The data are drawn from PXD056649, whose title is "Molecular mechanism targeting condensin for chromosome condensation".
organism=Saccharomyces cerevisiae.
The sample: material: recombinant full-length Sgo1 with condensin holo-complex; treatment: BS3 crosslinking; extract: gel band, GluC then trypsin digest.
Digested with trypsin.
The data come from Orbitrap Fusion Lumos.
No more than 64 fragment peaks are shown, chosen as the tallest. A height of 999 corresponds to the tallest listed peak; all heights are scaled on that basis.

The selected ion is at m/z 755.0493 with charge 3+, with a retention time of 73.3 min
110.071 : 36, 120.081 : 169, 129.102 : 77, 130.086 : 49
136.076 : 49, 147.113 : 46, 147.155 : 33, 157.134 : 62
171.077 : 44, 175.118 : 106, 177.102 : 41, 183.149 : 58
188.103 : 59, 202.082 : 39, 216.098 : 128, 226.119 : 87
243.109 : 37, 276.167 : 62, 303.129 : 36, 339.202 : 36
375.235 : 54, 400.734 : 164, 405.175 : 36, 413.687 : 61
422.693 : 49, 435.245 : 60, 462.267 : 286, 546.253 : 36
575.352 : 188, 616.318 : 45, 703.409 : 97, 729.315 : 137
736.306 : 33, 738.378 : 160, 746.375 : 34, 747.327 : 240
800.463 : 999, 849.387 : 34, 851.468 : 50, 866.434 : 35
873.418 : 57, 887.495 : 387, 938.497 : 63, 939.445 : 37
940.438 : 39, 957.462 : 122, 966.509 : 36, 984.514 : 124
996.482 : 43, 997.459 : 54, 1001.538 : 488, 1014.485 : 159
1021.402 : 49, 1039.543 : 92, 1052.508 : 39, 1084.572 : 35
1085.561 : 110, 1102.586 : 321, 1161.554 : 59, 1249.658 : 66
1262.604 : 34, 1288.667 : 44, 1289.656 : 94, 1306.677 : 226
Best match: NTDKSNSPIGFTNSPQISVTR
Estimated confidence: 99%
PTMs: none; Calculated mass: 2262.1240 Da; Explained intensity: 81%; Bonds covered: 16 of 20; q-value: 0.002; Protein: Structural maintenance of chromosomes protein 2 (SMC2, P38989); Protein positions: 85-105; Taxon: Saccharomyces cerevisiae; Measured neutral mass: 2262.126 Da
Matched peaks:
800.46 → y7
1001.54 → y9
887.50 → y8
1102.59 → y10
462.27 → y4
747.33 → b7
1306.68 → y12
575.35 → y5
120.08 → immonium F
400.73 → y7²⁺
1014.49 → b10
729.32 → b7-H2O
216.10 → b2
984.51 → y9-NH3
957.46 → b9
1085.56 → y10-NH3
175.12 → y1
703.41 → y6
1289.66 → y12-NH3
226.12 → int(PQ)
1249.66 → y11
276.17 → y2
413.69 → b8-H2O²⁺
435.25 → y8-H2O²⁺
1161.55 → b11
188.10 → a2
375.24 → y3
997.46 → b10-NH3
422.69 → b8²⁺
1288.67 → y12-H2O
996.48 → b10-H2O
202.08 → int(SN)
940.44 → b9-NH3
939.45 → b9-H2O
546.25 → b5
339.20 → int(PQI)
303.13 → a3
1084.57 → y10-H2O
1262.60 → b12